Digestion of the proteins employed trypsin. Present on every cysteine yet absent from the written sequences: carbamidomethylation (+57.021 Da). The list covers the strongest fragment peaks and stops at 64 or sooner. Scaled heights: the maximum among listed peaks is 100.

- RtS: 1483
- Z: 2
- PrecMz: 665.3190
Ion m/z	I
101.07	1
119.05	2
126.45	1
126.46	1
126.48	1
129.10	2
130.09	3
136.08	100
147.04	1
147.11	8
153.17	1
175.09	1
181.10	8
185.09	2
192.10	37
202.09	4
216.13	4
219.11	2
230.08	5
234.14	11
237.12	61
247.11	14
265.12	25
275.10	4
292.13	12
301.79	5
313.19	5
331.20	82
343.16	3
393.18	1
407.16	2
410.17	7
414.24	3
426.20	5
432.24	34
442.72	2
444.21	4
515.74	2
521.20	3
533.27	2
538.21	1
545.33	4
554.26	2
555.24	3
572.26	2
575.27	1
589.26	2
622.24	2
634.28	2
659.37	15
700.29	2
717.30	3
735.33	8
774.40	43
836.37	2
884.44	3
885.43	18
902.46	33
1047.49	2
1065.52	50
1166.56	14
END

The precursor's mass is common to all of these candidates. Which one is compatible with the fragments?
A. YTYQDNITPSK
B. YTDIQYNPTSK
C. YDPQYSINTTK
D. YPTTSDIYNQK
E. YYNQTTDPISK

Answer: A
Per candidate, the matched b and y ions number 12 for A, 7 for B, 2 for C, 2 for D and 3 for E.

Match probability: 99%
Explained peaks: [(136.08, "immonium Y"), (331.20, "y3"), (237.12, "a2"), (1065.52, "y9"), (774.40, "y7"), (432.24, "y4"), (902.46, "y8"), (265.12, "b2"), (885.43, "y8-NH3"), (659.37, "y6"), (1166.56, "y10"), (247.11, "b2-H2O"), (292.13, "internal-YQ"), (234.14, "y2"), (147.11, "y1"), (410.17, "b3-H2O"), (313.19, "y3-H2O"), (216.13, "y2-H2O"), (545.33, "y5"), (444.21, "internal-DNIT"), (884.44, "y8-H2O"), (343.16, "internal-DNI"), (414.24, "y4-H2O"), (521.20, "internal-YQDN"), (130.09, "y1-NH3"), (129.10, "y1-H2O"), (442.72, "y8-H2O 2+"), (533.27, "y9 2+"), (185.09, "internal-PS"), (101.07, "immonium Q"), (575.27, "y10-NH3 2+"), (393.18, "internal-TYQ")]